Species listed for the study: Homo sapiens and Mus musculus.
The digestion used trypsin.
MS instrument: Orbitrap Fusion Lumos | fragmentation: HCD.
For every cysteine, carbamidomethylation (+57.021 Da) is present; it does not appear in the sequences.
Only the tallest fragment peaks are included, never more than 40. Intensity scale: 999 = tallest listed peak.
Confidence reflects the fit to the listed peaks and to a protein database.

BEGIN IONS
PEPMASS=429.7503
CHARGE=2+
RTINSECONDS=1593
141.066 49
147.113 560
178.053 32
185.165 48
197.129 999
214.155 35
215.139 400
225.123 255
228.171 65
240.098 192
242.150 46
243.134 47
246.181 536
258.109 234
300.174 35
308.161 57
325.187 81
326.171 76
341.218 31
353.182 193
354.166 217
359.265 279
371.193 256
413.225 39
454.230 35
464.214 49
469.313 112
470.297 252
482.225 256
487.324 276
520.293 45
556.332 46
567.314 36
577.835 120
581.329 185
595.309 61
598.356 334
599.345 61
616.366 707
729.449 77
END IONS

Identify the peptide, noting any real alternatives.
ELEQIVK
Match probability: 99%
Lower-ranked matches: none in contention

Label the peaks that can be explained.
616.366 y5; 147.113 y1; 246.181 y2; 215.139 a2; 598.356 y5-H2O; 359.265 y3; 487.324 y4; 482.225 b4-H2O; 371.193 int LEQ; 225.123 b2-H2O; 470.297 y4-NH3; 258.109 int EQ; 354.166 b3-H2O; 353.182 int LEQ-H2O; 240.098 int EQ-H2O; 469.313 y4-H2O; 729.449 y6; 228.171 y2-H2O; 599.345 y5-NH3; 595.309 b5-H2O; 243.134 b2; 242.150 int QI; 214.155 int QI-CO; 300.174 y5-NH3^2; 341.218 int QIV

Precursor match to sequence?
The m/z should be 429.7502 in theory, so the error is +0.2 ppm.